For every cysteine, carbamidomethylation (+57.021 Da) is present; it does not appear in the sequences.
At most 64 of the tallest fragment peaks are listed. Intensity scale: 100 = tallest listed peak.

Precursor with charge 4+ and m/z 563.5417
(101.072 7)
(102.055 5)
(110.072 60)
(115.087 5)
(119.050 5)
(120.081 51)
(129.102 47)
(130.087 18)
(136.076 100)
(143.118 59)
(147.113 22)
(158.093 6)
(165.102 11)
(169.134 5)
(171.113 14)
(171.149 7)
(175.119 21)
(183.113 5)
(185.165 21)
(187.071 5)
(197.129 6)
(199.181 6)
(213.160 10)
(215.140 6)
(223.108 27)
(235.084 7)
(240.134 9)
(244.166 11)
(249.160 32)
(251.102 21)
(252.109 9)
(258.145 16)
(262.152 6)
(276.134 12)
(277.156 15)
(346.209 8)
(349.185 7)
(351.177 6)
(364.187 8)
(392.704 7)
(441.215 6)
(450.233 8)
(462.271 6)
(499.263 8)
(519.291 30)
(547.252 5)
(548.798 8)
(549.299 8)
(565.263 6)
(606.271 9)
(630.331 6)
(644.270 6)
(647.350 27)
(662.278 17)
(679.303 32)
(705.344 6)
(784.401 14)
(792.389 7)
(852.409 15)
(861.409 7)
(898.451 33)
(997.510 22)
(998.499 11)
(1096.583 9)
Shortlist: {"KEGYSNISYIVVNHQGISSR": "99%"}
Modifications: none
Chemical formula: C98H155N29O32
Monoisotopic mass: 2250.1393 Da
Precursor error: -0.7 ppm
Bonds covered: 14 of 19
Residues whose order the peaks leave open: K1-E2, G3-S5, S8-I10
Annotated peaks:
(101.072 7) = Q immonium
(102.055 5) = E immonium
(110.072 60) = H immonium
(115.087 5) = ?
(119.050 5) = ?
(120.081 51) = ?
(129.102 47) = ?
(130.087 18) = ?
(136.076 100) = Y immonium
(143.118 59) = internal GI-CO
(147.113 22) = ?
(158.093 6) = y1-NH3
(165.102 11) = ?
(169.134 5) = ?
(171.113 14) = internal GI
(171.149 7) = ?
(175.119 21) = y1
(183.113 5) = ?
(185.165 21) = internal IV-CO
(187.071 5) = internal EG
(197.129 6) = ?
(199.181 6) = ?
(213.160 10) = internal IV
(215.140 6) = ?
(223.108 27) = internal YS-CO
(235.084 7) = ?
(240.134 9) = b2-H2O
(244.166 11) = ?
(249.160 32) = internal YI-CO
(251.102 21) = internal YS
(252.109 9) = internal NH
(258.145 16) = b2
(262.152 6) = y2
(276.134 12) = ?
(277.156 15) = internal YI
(346.209 8) = ?
(349.185 7) = y3
(351.177 6) = internal VNH
(364.187 8) = internal ISY
(392.704 7) = y7^2
(441.215 6) = y8-NH3^2
(450.233 8) = ?
(462.271 6) = y4
(499.263 8) = y9^2
(519.291 30) = y5
(547.252 5) = b5-H2O
(548.798 8) = y10^2
(549.299 8) = y10^2 13C
(565.263 6) = b5
(606.271 9) = ?
(630.331 6) = y6-NH3
(644.270 6) = ?
(647.350 27) = y6
(662.278 17) = b6-NH3
(679.303 32) = b6
(705.344 6) = ?
(784.401 14) = y7
(792.389 7) = b7
(852.409 15) = ?
(861.409 7) = b8-H2O
(898.451 33) = y8
(997.510 22) = y9
(998.499 11) = ?
(1096.583 9) = y10

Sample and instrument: Conditions of this sample: organism: Plasmodium falciparum; strain: 3D7; material: purified recombinant protein; extract: in-solution trypsin/Lys-C digest. The protein sample was treated with trypsin for digestion. Analysis was carried out on Q Exactive.